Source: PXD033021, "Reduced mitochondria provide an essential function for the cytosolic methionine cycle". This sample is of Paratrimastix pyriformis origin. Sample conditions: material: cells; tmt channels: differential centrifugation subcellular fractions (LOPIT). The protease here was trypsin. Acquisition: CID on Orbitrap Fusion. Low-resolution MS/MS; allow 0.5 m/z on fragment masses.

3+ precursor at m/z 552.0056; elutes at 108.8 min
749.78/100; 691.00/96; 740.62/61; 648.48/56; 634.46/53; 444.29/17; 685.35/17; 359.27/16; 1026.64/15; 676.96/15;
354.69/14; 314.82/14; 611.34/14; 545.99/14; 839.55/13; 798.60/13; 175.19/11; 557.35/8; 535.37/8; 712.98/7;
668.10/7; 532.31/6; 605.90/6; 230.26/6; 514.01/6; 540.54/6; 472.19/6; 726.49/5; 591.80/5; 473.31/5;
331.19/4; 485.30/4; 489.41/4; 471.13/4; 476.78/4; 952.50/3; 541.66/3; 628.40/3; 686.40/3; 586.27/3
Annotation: 691.00 (b10(2+)); 740.62 (b11(2+)); 648.48 (y11(2+)); 634.46 (b9(2+)); 444.29 (y4); 685.35 (y6); 359.27 (b1); 1026.64 (y9); 314.82 (b3(2+)); 611.34 (b3-NH3); 545.99 (parent-H2O(3+)); 839.55 (b5-NH3); 798.60 (y7); 175.19 (y1); 557.35 (y5); 605.90 (b8(2+)); 514.01 (y9(2+)); 472.19 (b2); 591.80 (y10(2+)); 331.19 (a1); 485.30 (b6(2+)); 628.40 (b3); 686.40 (y6 isotope)
Plausible peptides:
- (tmt)-ELRPMLQLGLVR (high)
PTMs: a TMT 6/10/11-plex tag on the N-terminus
Elemental formula: C71[13C]4H133N20[15N]O18S
Calculated mass: 1652.9963 Da
Mass error: -0.8 ppm
Bonds covered: 10 of 11
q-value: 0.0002